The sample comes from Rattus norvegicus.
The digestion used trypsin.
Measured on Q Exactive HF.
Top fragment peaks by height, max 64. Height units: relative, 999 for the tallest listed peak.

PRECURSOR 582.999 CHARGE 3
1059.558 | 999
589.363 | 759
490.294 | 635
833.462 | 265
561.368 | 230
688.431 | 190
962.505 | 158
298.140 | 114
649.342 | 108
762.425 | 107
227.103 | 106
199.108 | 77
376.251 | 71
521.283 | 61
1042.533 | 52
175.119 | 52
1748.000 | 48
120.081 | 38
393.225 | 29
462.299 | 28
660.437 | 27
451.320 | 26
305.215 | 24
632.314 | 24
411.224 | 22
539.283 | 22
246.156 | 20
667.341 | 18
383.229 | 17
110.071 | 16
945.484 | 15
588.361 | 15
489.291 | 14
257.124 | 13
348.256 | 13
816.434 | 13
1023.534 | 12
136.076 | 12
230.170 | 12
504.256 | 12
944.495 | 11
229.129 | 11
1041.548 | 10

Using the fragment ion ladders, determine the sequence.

The uncharged mass of the precursor at m/z 582.999 (3+) is 1745.975 Da.

Reading from the C-terminal end, the y series starts at water plus a proton (19.018):
y1 175.119: +156.101 = R
y2 246.156: +71.037 = A
y3 393.225: +147.069 = F
y4 521.283: +128.058 = Q
y5 649.342: +128.059 = Q
y6 762.425: +113.083 = L/I
y7 833.462: +71.037 = A
y8 962.505: +129.043 = E
y9 1059.558: +97.053 = P
Remainder from the last y ion to MH+: 687.42 = residues not identified by this step

For the b series, read from the N-terminus and start from a proton (1.007):
b1 376.251: +375.244 = A with the terminal +304.21
b2 490.294: +114.043 = N
b3 589.363: +99.069 = V
b4 688.431: +99.068 = V

The spectrum is assigned to [TMTpro]-ANVVPEALQQFAR, calculated mass 1745.975 Da. These steps cannot tell L from I.

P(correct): 0.99
Fragment assignments:
120.081 → imm. F
175.119 → y1
199.108 → internal PE-CO
227.103 → internal PE
229.129 → y2-NH3
246.156 → y2
257.124 → internal QQ
298.140 → internal PEA
305.215 → tag ion
348.256 → a1
376.251 → b1
393.225 → y3
411.224 → internal PEAL
462.299 → a2
490.294 → b2
504.256 → y4-NH3
521.283 → y4
539.283 → internal PEALQ
561.368 → a3
589.363 → b3
632.314 → y5-NH3
649.342 → y5
660.437 → a4
667.341 → internal PEALQQ
688.431 → b4
762.425 → y6
816.434 → y7-NH3
833.462 → y7
944.495 → y8-H2O
945.484 → y8-NH3
962.505 → y8
1041.548 → y9-H2O
1042.533 → y9-NH3
1059.558 → y9